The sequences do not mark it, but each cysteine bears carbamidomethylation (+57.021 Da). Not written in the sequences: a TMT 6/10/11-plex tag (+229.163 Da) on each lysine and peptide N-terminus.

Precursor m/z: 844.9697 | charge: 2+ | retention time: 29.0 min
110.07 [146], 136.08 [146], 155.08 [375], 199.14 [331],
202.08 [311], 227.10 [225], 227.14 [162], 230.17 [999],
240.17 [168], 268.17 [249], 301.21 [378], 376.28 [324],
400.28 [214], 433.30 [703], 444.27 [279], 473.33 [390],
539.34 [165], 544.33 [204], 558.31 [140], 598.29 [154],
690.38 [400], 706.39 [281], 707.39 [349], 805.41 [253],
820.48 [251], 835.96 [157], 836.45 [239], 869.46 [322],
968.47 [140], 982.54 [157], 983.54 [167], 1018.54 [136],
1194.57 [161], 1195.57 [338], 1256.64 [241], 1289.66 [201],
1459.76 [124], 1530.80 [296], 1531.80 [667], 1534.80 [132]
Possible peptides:
- VN[+0.9840]NLTNTYYK | 95%
Elemental formula: C71[13C]8H123N15[15N]2O23
Precursor error: +3.6 ppm
Explained intensity: 26%
Bonds covered: 5 of 9
Observed mass: 1687.925 Da
Marked peaks: 376.28 [y1] | 539.34 [y2] | 1018.54 [y6] | 444.27 [b2] | 558.31 [b3] | 869.46 [b6-NH3] | 835.96 [precursor-H2O^2] | 836.45 [precursor-NH3^2] | 136.08 [imm(Y)] | 230.17 [tag ion]

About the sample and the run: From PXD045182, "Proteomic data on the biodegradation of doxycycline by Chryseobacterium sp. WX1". Sample origin: Chryseobacterium sp. P567. Conditions of this sample: strain: WX1; material: cells; time: 24 h; medium: doxycycline degradation medium. Protease used: trypsin. Spectra from Orbitrap Exploris 480, fragmentation method HCD.